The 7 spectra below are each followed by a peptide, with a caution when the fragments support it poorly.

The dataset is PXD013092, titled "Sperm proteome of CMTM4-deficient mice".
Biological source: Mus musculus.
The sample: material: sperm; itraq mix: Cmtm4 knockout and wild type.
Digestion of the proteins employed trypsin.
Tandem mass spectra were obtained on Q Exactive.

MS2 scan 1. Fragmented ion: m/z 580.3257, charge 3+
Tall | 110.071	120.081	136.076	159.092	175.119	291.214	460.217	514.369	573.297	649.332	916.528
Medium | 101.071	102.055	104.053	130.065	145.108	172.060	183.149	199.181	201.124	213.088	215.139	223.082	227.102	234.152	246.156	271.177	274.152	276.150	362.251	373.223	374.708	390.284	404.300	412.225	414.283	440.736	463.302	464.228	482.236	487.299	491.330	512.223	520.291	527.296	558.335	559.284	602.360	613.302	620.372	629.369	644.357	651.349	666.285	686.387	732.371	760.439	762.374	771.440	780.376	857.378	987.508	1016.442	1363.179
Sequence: (itraq4)-EADIIHGVMN(deam)LLIR 98%
Explained intensity: 37%
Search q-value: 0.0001
Residues the ladder does not order: A2-D3, M9-N10
Fragment assignments: y1 (175.119), y4 (514.369), y6 (760.439), y8 (916.528), y9²⁺ (527.296), b1 (274.152), b3 (460.217), b4 (573.297), b5 (686.387), b6²⁺ (412.225), b7²⁺ (440.736), b10²⁺ (613.302), y2-NH3 (271.177), a1 (246.156), immonium E (102.055), immonium M (104.053), immonium H (110.071), cleaved tag (145.108)

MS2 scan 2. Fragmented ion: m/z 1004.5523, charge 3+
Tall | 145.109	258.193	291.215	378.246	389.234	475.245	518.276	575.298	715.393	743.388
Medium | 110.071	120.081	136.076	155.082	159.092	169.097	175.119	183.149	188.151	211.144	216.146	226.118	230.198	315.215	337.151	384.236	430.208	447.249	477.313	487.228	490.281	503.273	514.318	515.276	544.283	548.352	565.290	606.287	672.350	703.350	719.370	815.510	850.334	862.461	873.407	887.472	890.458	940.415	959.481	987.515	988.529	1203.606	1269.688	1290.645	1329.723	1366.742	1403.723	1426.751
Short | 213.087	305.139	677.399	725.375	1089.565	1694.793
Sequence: (itraq4)-IPIGTLRPYLNWN(deam)GPPASLEEAVSK(itraq4) 70%; (itraq4)-IPIGTLRPYLN(deam)WNGPPASLEEAVSK(itraq4) 10%
Fragment assignments (top candidate): y1 (291.215), y2 (378.246), y3 (477.313), y4 (548.352), y5 (677.399), b1 (258.193), b14-NH3²⁺ (862.461), a1 (230.198), immonium Y (136.076), immonium W (159.092), cleaved tag (145.109)

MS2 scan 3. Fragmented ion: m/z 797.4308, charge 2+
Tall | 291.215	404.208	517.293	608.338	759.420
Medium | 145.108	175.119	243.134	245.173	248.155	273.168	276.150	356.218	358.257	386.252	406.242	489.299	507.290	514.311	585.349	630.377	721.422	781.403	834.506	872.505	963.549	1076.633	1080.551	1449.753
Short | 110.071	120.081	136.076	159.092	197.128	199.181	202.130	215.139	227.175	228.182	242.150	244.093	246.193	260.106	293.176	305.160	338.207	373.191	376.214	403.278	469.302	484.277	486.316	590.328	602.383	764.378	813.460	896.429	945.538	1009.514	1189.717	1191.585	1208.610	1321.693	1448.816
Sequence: (itraq4)-GALQAIDQMSLFR 99%
Explained intensity: 26%
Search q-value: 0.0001
Residues the ladder does not order: Q8-F12
Fragment assignments: y1 (175.119), y6 (781.403), y7 (896.429), y8 (1009.514), y9 (1080.551), y10 (1208.610), y11 (1321.693), b1 (202.130), b2 (273.168), b3 (386.252), b4 (514.311), b5 (585.349), b7 (813.460), y2-NH3 (305.160), y6-NH3 (764.378), y10-NH3 (1191.585), a2 (245.173), a3 (358.257), a4 (486.316), immonium F (120.081), cleaved tag (145.108)

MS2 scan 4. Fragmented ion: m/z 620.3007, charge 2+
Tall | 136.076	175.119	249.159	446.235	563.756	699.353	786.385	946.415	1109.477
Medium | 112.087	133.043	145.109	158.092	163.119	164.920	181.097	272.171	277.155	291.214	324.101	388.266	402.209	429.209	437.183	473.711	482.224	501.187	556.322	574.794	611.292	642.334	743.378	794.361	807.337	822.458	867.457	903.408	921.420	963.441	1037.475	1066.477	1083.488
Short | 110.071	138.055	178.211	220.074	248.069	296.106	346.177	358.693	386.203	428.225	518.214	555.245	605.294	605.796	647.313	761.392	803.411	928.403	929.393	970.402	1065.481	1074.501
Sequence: IYC(cam)SGGRPSSR 99%
Explained intensity: 72%
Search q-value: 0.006
Residues the ladder does not order: G5-R7, P8-S10
Fragment assignments: y1 (175.119), y4 (446.235), y7²⁺ (358.693), y8 (803.411), y8²⁺ (402.209), y9 (963.441), y9²⁺ (482.224), y10²⁺ (563.756), b2 (277.155), b3 (437.183), b7 (794.361), b10 (1065.481), y1-NH3 (158.092), y4-H2O (428.225), y4-NH3 (429.209), y6-NH3 (642.334), y7-NH3 (699.353), y8-NH3 (786.385), y9-NH3 (946.415), y9-NH3²⁺ (473.711), y10-NH3 (1109.477), y10-NH3²⁺ (555.245), a2 (249.159), a10 (1037.475), prec-H2O²⁺ (611.292), internal-C(cam)S-CO (220.074), internal-C(cam)S (248.069), internal-YC(cam)-CO (296.106), internal-YC(cam) (324.101), immonium R-NH3 (112.087), immonium C(cam) (133.043), immonium Y (136.076)

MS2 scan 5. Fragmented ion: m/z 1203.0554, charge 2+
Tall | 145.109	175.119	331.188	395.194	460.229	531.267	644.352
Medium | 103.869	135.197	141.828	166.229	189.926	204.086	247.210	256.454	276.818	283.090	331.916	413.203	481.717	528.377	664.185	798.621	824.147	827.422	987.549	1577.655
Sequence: (itraq4)-WEALESLSQSLTEQYC(cam)C(cam)R as its M+1 isotope 90%
Explained intensity: 42%
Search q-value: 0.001
Residues the ladder does not order: E5-C17
Fragment assignments: y1 (175.119), b1 (331.188), b2 (460.229), b3 (531.267), b4 (644.352), cleaved tag (145.109)

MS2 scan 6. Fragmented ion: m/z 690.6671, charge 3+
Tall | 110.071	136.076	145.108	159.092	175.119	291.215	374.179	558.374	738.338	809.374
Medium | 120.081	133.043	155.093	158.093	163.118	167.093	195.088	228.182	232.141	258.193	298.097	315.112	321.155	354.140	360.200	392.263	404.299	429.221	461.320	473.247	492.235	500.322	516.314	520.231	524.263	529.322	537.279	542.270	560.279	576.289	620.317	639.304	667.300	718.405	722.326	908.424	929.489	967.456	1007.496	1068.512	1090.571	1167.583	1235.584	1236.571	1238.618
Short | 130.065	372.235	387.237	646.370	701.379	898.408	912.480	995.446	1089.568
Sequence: (itraq4)-SQC(cam)FAAWYGHC(cam)PGLK(itraq4) 99%
Explained intensity: 60%
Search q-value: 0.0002
Termini: one end was not made by the enzyme
Residues the ladder does not order: G9-H10
Fragment assignments: y1 (291.215), y2 (404.299), y3 (461.320), y4 (558.374), y5 (718.405), y7 (912.480), b1 (232.141), b2 (360.200), b3 (520.231), b4 (667.300), b5 (738.338), b6 (809.374), b7 (995.446), y5-NH3 (701.379), a3 (492.235), a4 (639.304), a7 (967.456), internal-GH-CO (167.093), internal-GH (195.088), internal-HC(cam) (298.097), internal-C(cam)PG (315.112), immonium H (110.071), immonium F (120.081), immonium C(cam) (133.043), immonium Y (136.076), immonium W (159.092), cleaved tag (145.108)

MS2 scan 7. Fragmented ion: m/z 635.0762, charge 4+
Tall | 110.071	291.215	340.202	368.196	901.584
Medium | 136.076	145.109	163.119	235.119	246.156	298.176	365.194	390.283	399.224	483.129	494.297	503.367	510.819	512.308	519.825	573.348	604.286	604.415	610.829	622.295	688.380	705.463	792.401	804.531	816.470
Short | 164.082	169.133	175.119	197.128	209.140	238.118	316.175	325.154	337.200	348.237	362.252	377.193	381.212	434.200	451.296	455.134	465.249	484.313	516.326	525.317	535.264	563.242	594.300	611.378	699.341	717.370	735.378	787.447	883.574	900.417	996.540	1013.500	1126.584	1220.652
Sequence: (itraq4)-GYP(ox)GSIGPTGAAGAP(ox)GPHGSVGPAGK(itraq4) 35%
Fragment assignments: y1 (291.215), y2 (348.237), y4 (516.326), y5 (573.348), y8 (816.470), y12 (1220.652), y12²⁺ (610.829), b2 (365.194), b4 (535.264), b5 (622.295), b6 (735.378), b7 (792.401), b5-H2O (604.286), b6-H2O (717.370), a2 (337.200), a5 (594.300), immonium H (110.071), immonium Y (136.076), cleaved tag (145.109)